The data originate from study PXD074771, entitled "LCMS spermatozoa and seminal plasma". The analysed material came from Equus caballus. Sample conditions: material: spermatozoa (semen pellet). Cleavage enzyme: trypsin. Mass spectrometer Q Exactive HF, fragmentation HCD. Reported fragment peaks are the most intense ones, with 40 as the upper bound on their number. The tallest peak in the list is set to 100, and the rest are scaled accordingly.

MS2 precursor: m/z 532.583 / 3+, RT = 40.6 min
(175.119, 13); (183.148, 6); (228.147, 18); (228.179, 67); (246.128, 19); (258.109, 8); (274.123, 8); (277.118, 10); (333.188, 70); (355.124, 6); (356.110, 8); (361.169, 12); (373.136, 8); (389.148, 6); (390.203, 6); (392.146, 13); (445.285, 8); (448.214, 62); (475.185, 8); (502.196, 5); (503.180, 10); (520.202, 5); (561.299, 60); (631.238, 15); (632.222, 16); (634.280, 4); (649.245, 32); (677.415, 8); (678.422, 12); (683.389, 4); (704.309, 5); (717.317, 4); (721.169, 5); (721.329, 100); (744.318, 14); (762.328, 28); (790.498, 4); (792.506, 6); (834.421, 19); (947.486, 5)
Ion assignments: 175.12 y1 +R, 333.19 y3 +GT, 448.21 y4 +D, 561.30 y5 +L, 721.33 y6 +C[+57.0215], 361.17 y6(2+), 834.42 y7 +L, 258.11 b2 +QE, 373.14 b3 +D, 520.20 b4 +F, 649.25 b5 +E, 762.33 b6 +L, 704.31 y6-17, 355.12 b3-18, 356.11 b3-17, 502.20 b4-18, 503.18 b4-17, 631.24 b5-18, 632.22 b5-17, 744.32 b6-18, 246.13 LC[+57.0215]-28 internal, 274.12 LC[+57.0215] internal, 277.12 FE internal, 389.15 C[+57.0215]LD internal, 390.20 FEL internal, 392.15 EDF internal
Likeliest peptide: QEDFELLC[+57.0215]LDGTR
P(correct): 99%
Explained intensity: 78%
Cleavages seen: 10 of 12
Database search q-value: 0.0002
Species: Equus caballus
Measured neutral mass: 1594.727 Da
Order not fixed by the main ion series: Q1-E2, G11-T12